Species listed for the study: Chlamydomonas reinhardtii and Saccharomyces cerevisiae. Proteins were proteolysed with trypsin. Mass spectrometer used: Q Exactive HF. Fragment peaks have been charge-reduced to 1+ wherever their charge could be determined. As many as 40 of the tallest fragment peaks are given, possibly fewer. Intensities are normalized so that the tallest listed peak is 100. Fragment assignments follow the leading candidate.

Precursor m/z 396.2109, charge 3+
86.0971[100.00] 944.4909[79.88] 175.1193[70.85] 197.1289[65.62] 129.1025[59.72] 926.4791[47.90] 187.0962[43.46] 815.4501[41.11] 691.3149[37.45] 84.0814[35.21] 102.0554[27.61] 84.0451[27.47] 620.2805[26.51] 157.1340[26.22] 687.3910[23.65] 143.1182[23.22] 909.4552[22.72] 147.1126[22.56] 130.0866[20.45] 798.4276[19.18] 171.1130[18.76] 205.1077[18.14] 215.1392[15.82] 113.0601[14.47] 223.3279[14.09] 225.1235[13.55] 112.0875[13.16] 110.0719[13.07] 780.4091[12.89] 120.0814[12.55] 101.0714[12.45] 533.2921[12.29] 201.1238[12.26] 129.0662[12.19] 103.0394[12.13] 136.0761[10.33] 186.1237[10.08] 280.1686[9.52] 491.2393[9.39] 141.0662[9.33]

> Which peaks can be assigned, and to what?
  86.0971 immonium L/I
  944.4909 y7
  175.1193 y1
  926.4791 y7-H2O
  815.4501 y6
  102.0554 a1
  84.0451 immonium E-H2O
  687.3910 y5
  798.4276 y6-NH3
  215.1392 a2
  225.1235 b2-H2O
  112.0875 immonium R-NH3
  101.0714 immonium Q
  280.1686 y4²⁺

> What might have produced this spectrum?
ELEQQRLDR
ID confidence: 0.99
Other possibilities: nothing close

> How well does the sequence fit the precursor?
Using the theoretical m/z of 396.2107, one obtains an error of +0.6 ppm.

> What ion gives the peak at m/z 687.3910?
m/z 687.3910 corresponds to y5, i.e. the last 5 residues (QRLDR), charge 1+.

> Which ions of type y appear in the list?
y1, y4, y5, y6 and y7.

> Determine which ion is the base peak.
The peak at m/z 86.0971 is the ion immonium L/I, which here means the immonium ion of leucine or isoleucine.